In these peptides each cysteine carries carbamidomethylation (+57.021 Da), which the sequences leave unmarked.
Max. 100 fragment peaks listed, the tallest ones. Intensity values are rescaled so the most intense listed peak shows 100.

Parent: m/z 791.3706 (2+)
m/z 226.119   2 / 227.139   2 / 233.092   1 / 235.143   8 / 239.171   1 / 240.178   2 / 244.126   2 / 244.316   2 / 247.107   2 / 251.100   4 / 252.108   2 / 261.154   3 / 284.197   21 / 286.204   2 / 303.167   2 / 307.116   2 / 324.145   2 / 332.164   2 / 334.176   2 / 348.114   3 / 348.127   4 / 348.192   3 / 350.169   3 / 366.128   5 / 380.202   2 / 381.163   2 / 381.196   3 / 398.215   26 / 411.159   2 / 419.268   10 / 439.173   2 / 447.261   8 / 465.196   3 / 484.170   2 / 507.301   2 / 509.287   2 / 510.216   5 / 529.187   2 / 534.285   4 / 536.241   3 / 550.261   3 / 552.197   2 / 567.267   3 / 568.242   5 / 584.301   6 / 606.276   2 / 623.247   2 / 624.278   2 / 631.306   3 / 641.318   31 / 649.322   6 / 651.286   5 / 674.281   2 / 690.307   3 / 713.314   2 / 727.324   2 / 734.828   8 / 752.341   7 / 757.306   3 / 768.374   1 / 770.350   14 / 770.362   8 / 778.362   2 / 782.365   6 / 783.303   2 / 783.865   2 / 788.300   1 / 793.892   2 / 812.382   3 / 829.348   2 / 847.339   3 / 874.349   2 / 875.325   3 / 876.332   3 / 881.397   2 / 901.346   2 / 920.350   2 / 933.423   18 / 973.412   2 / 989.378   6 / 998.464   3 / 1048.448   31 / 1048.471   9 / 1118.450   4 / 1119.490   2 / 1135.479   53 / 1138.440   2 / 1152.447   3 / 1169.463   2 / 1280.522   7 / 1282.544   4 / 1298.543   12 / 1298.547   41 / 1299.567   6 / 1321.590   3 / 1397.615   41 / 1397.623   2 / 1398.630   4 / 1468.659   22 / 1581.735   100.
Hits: {"LAVYSDYEGWHNK": "confident"}
Modified residues: none; Formula: C73H100N18O22; Calculated monoisotopic mass: 1580.7260 Da; Share of listed intensity explained: 69%; Backbone bonds with an ion: 11 of 12; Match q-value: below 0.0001; Protein match: Membrane alanine aminopeptidase (CCNA_01202, A0A0H3C5Y0); Protein positions: 230-242; Residues whose order the peaks leave open: N12-K13
Fragment matches:
244.126: y2-NH3+
252.108: internal HN
261.154: y2+
284.197: b3+
324.145: internal WH
334.176: internal AVY
350.169: internal VYS
366.128: internal YSD
380.202: y3-H2O+
398.215: y3+
419.268: a4+
447.261: b4+
465.196: internal VYSD
534.285: b5+
567.267: y4-NH3+
568.242: y9++
584.301: y4+
631.306: b6-H2O+
641.318: y5+
649.322: b6+
690.307: y11-H2O++
734.828: y12++
752.341: y6-H2O+
770.362: y6+
782.365: prec-H2O++
812.382: b7+
933.423: y7+
1048.448: y8+
1118.450: y9-NH3+
1135.479: y9+
1280.522: y10-H2O+
1298.543: y10+
1321.590: b11+
1397.615: y11+
1398.630: y11+ M+1
1468.659: y12+
1581.735: prec+

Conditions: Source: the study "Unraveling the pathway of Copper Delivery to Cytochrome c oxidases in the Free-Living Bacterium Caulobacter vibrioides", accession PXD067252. Species sampled: Caulobacter vibrioides NA1000. Recorded for this sample: strain: NA1000; material: whole cells. Digestion of the proteins employed trypsin. The experiment used timsTOF Pro as its mass spectrometer.